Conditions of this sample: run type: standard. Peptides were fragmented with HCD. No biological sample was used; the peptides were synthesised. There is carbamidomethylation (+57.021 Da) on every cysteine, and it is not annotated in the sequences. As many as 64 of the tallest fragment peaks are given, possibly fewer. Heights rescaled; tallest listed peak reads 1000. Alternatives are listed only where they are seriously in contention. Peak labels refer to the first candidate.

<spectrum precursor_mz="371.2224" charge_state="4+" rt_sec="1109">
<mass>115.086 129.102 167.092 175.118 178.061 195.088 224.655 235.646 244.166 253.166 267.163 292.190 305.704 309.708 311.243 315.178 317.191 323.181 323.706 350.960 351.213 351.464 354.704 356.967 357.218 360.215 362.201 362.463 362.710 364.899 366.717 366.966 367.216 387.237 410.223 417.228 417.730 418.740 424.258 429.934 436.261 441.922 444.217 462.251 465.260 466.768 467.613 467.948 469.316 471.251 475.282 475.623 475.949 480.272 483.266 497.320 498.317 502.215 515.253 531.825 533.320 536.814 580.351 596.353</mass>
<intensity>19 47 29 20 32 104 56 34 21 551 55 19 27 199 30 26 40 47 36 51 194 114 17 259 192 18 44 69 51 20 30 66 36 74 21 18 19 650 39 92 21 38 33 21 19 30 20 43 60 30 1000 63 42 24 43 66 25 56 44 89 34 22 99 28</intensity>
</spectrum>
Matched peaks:
a2	167.092
y1	175.118
b2	195.088
b5^2	267.163
y7^3	317.191
b3	323.181
b6^2	323.706
y11^4	356.967
y11^4 13C	357.218
y5^2	362.201
p-18^4	366.717
p-17^4	366.966
p-17^4 13C	367.216
y9^3	387.237
y6-17^2	410.223
y6^2	418.740
y10^3	429.934
y7-17^2	466.768
y7^2	475.282
y11^3	475.623
y8^2	531.825
b5	533.320
y9^2	580.351
Match: GHKPILLRTQYR
Estimated probability: 99%
Competing matches: none found
PTMs: none; Cleavages seen: 8 of 11; Observed mass: 1480.860 Da